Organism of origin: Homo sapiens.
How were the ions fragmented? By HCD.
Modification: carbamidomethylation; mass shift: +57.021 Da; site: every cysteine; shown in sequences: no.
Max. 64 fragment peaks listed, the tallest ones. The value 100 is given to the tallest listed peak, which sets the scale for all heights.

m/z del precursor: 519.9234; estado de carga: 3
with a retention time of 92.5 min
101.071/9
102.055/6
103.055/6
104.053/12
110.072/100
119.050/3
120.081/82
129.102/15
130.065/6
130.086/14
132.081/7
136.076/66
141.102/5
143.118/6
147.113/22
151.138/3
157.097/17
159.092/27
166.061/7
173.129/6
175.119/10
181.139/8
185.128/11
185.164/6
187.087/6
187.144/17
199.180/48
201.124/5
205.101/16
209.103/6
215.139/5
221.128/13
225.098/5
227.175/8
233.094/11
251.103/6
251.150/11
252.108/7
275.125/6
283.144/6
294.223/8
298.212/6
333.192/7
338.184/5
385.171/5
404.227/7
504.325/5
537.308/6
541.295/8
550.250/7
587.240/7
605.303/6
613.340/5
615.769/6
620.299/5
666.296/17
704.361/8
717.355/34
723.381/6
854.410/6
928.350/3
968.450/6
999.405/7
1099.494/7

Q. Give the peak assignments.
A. 147.11 y1 | 333.19 y2 | 404.23 y3 | 620.30 y5 | 717.36 y6 | 854.41 y7 | 968.45 y8 | 1099.49 y9 | 550.25 y9^2 | 615.77 y10^2 | 666.30 y11^2 | 227.18 b2 | 129.10 y1-H2O | 130.09 y1-NH3 | 199.18 a2 | 187.14 IT-CO internal | 205.10 TM-CO internal | 215.14 IT internal | 233.09 TM internal | 252.11 NH internal | 385.17 PTDA internal | 104.05 imm M | 110.07 imm H | 159.09 imm W

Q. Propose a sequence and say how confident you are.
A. IITMMNHPTDAWK
Match confidence: very high, 99%

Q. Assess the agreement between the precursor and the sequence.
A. Theoretical m/z 519.9233; mass error +0.3 ppm.

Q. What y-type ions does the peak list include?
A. y1, y2, y3, y5, y6, y7, y8, y9, y10 and y11.